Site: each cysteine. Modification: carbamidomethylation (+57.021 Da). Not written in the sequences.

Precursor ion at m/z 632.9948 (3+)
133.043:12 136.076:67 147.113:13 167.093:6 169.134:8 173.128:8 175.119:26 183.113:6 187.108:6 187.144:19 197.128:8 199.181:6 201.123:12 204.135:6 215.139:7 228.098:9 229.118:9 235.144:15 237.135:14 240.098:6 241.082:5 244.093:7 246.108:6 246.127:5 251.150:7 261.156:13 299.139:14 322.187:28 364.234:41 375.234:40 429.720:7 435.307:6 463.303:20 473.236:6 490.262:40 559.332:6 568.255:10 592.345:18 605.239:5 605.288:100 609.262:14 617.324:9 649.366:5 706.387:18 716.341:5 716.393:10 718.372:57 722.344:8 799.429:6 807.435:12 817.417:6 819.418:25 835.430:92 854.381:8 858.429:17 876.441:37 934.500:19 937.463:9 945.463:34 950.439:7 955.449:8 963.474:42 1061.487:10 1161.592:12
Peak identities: y(1) at 175.119, y(3) at 375.234, y(4) at 490.262, y(5) at 605.288, y(6) at 718.372, y(7) at 819.418, y(8) at 876.441, y(9) at 963.474, b(3) at 364.234, b(4) at 463.303, b(5) at 592.345, b(6) at 649.366, b(7) at 706.387, b(8) at 835.430, b(9) at 934.500, y(4)-NH3 at 473.236, y(8)-H2O at 858.429, y(8)-H2O++ at 429.720, y(9)-H2O at 945.463, b(8)-H2O at 817.417, b(12)-H2O at 1161.592, a(2) at 199.181, a(4) at 435.307, a(8) at 807.435, int SI-CO at 173.128, int SI-H2O at 183.113, int VS at 187.108, int TI-CO at 187.144, int TI-H2O at 197.128, int SI at 201.123, int TI at 215.139, int SGT-H2O at 228.098, int VE at 229.118, int HV at 237.135, int EGG at 244.093, int SGT at 246.108, int LH at 251.150
Interpretation: ILHVEGGEVSGTIDDSIR
Assignment confidence: confident, 99%
Alternatives: none
PTMs: none
Elemental formula: C80H133N23O30
Monoisotopic mass: 1895.9589 Da
Share of listed intensity explained: 72%
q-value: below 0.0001
Precursor neutral mass: 1895.963 Da
Order taken from the database: I1-H3, S16-I17

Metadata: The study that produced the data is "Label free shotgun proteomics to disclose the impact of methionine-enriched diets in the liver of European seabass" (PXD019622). Sample: Dicentrarchus labrax. The sample: material: liver; time: 85 days of feeding. Digestion protease: trypsin. The measurements were made on Q Exactive.